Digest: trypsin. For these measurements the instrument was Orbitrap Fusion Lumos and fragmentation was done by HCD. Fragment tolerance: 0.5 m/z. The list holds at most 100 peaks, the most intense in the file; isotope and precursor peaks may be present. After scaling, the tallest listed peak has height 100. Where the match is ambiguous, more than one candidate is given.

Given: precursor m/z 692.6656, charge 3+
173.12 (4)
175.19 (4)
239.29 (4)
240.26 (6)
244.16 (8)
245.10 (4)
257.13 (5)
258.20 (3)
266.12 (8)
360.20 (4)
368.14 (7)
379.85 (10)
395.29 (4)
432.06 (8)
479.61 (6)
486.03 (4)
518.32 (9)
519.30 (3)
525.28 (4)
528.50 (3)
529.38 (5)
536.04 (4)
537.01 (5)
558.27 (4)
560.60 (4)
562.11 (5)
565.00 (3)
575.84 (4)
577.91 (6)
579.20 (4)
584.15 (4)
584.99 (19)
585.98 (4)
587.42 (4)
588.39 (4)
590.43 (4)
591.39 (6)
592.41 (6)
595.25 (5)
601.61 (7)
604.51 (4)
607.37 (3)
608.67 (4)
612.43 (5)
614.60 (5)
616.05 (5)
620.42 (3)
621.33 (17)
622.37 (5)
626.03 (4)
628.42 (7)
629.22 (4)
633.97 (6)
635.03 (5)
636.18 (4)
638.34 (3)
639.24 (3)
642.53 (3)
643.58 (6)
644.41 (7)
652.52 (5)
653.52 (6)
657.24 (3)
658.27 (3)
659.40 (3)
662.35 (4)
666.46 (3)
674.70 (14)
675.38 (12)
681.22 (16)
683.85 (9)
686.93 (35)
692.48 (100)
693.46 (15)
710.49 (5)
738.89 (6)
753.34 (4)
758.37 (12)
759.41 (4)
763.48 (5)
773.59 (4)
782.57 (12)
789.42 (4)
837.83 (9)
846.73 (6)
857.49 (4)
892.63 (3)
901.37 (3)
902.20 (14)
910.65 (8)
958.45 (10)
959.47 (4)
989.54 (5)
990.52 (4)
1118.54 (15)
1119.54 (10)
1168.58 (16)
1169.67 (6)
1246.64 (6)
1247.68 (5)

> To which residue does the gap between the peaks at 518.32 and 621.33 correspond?
Spacing 103.01 -> cysteine (C), residue mass 103.01.

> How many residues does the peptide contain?
Number of residues: 20.

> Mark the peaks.
175.19: y1 +R
360.20: y4 +GAG
518.32: y6 +SA
621.33: y7 +C
758.37: y8 +H
379.85: y8²⁺
857.49: y9 +V
958.45: y10 +T
1168.58: y12 +PI
584.99: y12²⁺
653.52: y13²⁺ +H
710.49: y14²⁺ +N
738.89: y15²⁺ +G
782.57: y16²⁺ +S
910.65: y18²⁺ +QQ
257.13: b2 +QQ
657.24: b6
1118.54: b10
368.14: b3-NH3
753.34: b7-H2O
686.93: p-H2O³⁺
519.30: y6 isotope
622.37: y7 isotope
759.41: y8 isotope
959.47: y10 isotope
1119.54: b10 isotope
1169.67: y12 isotope

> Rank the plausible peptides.
QQQQSGNHPITVHCSAGAGR
Reliability: 99%

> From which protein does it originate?
Receptor-type tyrosine-protein phosphatase alpha (Ptpra, P18052), residues 746 to 765.

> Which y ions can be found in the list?
y1, y4, y6, y7, y8, y9, y10, y12, y13, y14, y15, y16 and y18.